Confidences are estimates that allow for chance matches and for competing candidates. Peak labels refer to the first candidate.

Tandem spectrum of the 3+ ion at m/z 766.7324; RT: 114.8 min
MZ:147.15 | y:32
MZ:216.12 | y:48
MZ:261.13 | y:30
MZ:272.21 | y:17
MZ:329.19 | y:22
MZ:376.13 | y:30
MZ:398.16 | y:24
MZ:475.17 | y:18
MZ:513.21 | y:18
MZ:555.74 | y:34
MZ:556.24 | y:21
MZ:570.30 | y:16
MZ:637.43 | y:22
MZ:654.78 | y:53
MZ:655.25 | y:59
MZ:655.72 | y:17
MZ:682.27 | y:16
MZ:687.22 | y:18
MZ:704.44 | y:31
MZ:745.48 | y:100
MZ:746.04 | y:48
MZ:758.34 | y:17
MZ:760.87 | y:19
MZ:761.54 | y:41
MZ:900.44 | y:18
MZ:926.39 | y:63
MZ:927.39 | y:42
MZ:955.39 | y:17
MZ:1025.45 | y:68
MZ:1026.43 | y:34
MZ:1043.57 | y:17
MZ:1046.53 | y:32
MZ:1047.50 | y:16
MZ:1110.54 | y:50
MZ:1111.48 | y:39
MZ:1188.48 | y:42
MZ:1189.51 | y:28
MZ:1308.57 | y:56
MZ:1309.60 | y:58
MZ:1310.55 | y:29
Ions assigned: {"147.15": "y1 +K", "261.13": "y2 +N", "900.44": "y7", "1110.54": "y9 +PI", "555.74": "y9^2+", "637.43": "y10^2+ +Y", "687.22": "y11^2+ +V", "272.21": "b2 +RD", "682.27": "b6", "926.39": "b8 +ED", "1025.45": "b9 +V", "513.21": "b9^2+", "1188.48": "b10 +Y", "955.39": "b16^2+", "760.87": "p-18^3+", "927.39": "b8 isotope", "1026.43": "b9 isotope", "1111.48": "y9 isotope", "1189.51": "b10 isotope"}
Leading candidate: RDPVTLEDVYPIHM[+15.9949]ILENK [0.99]
Elemental formula: C102H164N26O32S
Precursor mass error: +1.2 ppm
Cleavages seen: 9 of 18
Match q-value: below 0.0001
Residues the ladder does not order: R1-D2, P3-L6, E7-D8, P11-I12, H13-L16

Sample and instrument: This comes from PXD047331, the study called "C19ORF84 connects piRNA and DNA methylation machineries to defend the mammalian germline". Organism of origin: Mus musculus. The study examines how the piRNA pathway directs DNA methylation of young transposons in the male mouse germline, identifying C19ORF84 as a partner of SPOCD1 that links it to the de novo methylation machinery. Immunoprecipitation-mass spectrometry of tagged germline proteins was used to define interactors; this run is an HA-tagged DNMT3L pull-down. Digestion: trypsin. Setup: Orbitrap Fusion Lumos, HCD. Fragment m/z values are accurate only to about 0.5.